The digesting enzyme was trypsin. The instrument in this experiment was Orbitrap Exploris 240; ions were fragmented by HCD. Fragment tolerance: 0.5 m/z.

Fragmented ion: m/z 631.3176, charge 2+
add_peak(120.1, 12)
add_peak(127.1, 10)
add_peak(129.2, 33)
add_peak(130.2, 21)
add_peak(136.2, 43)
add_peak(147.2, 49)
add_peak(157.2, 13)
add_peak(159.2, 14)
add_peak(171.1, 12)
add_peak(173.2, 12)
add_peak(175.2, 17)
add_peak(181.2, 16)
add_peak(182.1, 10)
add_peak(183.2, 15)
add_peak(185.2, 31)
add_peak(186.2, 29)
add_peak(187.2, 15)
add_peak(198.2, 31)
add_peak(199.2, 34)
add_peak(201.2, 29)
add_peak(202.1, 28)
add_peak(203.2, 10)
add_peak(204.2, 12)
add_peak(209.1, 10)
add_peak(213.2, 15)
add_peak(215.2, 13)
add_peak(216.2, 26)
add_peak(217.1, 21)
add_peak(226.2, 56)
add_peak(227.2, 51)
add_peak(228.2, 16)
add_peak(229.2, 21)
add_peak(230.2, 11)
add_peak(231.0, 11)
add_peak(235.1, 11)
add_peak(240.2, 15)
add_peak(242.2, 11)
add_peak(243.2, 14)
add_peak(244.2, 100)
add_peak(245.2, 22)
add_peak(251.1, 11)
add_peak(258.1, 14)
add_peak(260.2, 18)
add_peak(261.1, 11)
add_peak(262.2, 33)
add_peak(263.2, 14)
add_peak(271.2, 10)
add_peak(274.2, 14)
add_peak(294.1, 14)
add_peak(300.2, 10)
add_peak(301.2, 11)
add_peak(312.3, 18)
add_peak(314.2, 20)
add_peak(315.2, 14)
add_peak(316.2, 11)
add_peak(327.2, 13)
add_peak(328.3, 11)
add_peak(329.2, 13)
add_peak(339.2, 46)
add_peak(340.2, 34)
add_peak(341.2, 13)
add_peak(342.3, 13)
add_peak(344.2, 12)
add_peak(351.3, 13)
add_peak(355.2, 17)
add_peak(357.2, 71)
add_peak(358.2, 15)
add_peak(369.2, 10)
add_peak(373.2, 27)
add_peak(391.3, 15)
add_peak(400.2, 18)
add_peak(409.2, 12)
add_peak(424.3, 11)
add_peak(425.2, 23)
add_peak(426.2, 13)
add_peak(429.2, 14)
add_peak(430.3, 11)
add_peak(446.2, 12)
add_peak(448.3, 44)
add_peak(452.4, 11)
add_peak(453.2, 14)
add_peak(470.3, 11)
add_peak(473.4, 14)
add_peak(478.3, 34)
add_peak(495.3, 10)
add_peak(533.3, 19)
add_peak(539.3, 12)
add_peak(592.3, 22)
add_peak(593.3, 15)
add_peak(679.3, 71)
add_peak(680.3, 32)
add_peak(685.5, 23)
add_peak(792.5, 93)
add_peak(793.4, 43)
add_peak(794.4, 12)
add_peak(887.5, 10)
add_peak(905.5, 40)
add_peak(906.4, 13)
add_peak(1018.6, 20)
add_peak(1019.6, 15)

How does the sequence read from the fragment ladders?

From precursor m/z 631.3176 and charge 2+, the neutral mass comes to 1260.621 Da.

y fragments, read from the C-terminus, starting with one water and one proton (19.018):
y1 147.2: +128.2 = K/Q
y2 262.2: +115.0 = D
y3 391.3: +129.1 = E
y4 478.3: +87.0 = S
y5 592.3: +114.0 = N
y6 679.3: +87.0 = S
y7 792.5: +113.2 = L/I
y8 905.5: +113.0 = L/I
y9 1018.6: +113.1 = L/I
What remains between the final y ion and the whole peptide (MH+)? 243.0 = a gap, perhaps D + K/Q, or E + N, or G + W, or R + S

The b ions, taken from the N-terminus, build up from a proton (1.007):
b2 244.2: +243.2 = a gap, perhaps D + K/Q, or E + N, or G + W, or R + S
b3 357.2: +113.0 = L/I
b4 470.3: +113.1 = L/I

So far the sequence reads [243.2]LLLSNSED(K/Q), with masses in place of the unread parts. Each L may be isoleucine.

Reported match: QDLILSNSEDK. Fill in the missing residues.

QD weighs 243.086, for the gap of 243.2.
Peptide mass: 1260.620 Da (calculated).

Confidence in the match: very high
Peak assignments:
147.2,y1+
262.2,y2+
391.3,y3+
478.3,y4+
592.3,y5+
679.3,y6+
792.5,y7+
905.5,y8+
1018.6,y9+
244.2,b2+
357.2,b3+
470.3,b4+
129.2,y1-H2O+
373.2,y3-H2O+
887.5,y8-H2O+
226.2,b2-H2O+
339.2,b3-H2O+
216.2,a2+
329.2,a3+
453.2,b4-NH3+ or y8++
358.2,b3+ M+1
680.3,y6+ M+1
793.4,y7+ M+1
906.4,y8+ M+1
1019.6,y9+ M+1